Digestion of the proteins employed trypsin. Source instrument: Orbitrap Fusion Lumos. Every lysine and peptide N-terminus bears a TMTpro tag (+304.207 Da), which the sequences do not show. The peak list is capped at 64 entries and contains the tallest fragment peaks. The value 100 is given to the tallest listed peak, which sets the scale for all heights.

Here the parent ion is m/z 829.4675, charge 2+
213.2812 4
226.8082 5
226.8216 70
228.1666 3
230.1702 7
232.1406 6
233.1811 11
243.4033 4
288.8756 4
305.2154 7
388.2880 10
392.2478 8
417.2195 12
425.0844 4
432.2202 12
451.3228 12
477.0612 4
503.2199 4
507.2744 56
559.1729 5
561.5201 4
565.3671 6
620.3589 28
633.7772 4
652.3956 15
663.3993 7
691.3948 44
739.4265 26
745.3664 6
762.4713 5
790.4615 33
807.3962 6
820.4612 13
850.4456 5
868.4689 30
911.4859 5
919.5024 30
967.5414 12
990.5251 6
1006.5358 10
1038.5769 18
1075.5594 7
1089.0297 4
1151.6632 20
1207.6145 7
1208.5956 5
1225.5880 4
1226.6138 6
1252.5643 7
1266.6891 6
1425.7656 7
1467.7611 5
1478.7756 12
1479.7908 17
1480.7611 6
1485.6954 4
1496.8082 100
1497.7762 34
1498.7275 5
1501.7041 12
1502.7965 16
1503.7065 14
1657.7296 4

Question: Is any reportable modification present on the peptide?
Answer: No, none.

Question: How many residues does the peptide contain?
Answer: The peptide is 10 residues long.

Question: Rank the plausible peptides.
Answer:
1. SDIAVESSNK	0.99

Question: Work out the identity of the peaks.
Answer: 451.3228: y1+ | 565.3671: y2+ | 652.3956: y3+ | 739.4265: y4+ | 868.4689: y5+ | 967.5414: y6+ | 1038.5769: y7+ | 1151.6632: y8+ | 1266.6891: y9+ | 392.2478: b1+ | 507.2744: b2+ | 620.3589: b3+ | 691.3948: b4+ | 790.4615: b5+ | 919.5024: b6+ | 1006.5358: b7+ | 1207.6145: b9+ | 1075.5594: b8-H2O+ | 663.3993: a4+ | 762.4713: a5+ | 820.4612: parent-H2O++ | 305.2154: intact tag

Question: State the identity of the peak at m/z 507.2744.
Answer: m/z: 507.2744 | Ion: b2+ | Description: the first 2 residues (SD), charge 1+

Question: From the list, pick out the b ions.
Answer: b1, b2, b3, b4, b5, b6, b7 and b9.

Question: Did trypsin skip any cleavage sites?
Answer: There are none.

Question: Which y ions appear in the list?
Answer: y1, y2, y3, y4, y5, y6, y7, y8 and y9.